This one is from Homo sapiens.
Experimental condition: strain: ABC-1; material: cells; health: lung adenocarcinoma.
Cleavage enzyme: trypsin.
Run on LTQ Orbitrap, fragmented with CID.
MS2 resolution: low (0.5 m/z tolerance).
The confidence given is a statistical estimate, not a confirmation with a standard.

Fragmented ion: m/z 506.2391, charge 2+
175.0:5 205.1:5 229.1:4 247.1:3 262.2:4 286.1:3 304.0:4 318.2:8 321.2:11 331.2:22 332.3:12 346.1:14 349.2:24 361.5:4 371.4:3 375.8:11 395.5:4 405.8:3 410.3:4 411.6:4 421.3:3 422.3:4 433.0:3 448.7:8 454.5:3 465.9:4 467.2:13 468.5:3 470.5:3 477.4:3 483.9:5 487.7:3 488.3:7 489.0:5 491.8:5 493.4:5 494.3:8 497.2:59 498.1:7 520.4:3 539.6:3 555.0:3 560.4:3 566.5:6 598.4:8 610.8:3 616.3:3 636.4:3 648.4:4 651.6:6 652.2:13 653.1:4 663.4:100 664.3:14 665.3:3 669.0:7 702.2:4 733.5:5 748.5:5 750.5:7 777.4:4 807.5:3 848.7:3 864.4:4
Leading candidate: SSSSLGSGSSR
Certainty: 80%
Measured neutral mass: 1010.464 Da
Assignments: a4 at 321.2, b4-H2O or y3-H2O at 331.2, b4 or y3 at 349.2, y8^2 at 375.8, y5 at 493.4, p-H2O^2 at 497.2, y7 at 663.4, y7 iso1 at 664.3